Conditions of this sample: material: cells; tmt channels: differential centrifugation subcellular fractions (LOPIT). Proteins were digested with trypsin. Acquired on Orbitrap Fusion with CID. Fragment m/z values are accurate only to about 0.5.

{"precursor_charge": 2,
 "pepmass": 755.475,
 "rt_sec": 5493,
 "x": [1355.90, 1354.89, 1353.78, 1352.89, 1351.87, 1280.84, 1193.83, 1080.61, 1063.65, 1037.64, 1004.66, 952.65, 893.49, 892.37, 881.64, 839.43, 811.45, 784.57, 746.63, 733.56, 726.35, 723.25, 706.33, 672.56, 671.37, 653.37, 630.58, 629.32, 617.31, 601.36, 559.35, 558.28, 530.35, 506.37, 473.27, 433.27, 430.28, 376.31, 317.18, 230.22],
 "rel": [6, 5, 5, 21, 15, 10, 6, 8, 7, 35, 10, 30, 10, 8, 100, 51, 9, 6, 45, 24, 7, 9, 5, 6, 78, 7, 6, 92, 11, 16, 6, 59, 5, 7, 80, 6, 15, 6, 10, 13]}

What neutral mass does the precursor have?
Using (m/z − 1.00728) × 2, the mass is 1508.935 Da.

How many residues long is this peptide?
Peptide length = 10 residues.

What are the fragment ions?
317.18 b1; 376.31 y1; 430.28 b2; 473.27 y2; 530.35 a3; 558.28 b3; 559.35 b3 iso1; 601.36 a4; 629.32 b4; 653.37 y4-H2O; 671.37 y4; 672.56 y4 iso1; 726.35 b5; 746.63 precursor-H2O++; 784.57 y5; 811.45 a6; 839.43 b6; 881.64 y6; 952.65 y7; 1037.64 b8; 1063.65 y8-NH3; 1080.61 y8; 1193.83 y9

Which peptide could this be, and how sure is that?
[+229.1629]-SLQAPLPTPK[+229.1629] [confident, 99%]

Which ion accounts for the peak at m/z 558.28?
That peak, m/z 558.28, is b3: the first 3 residues (SLQ), charge 1+.

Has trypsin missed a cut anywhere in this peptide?
Missed cleavages: none.

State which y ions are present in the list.
y1, y2, y4, y5, y6, y7, y8 and y9.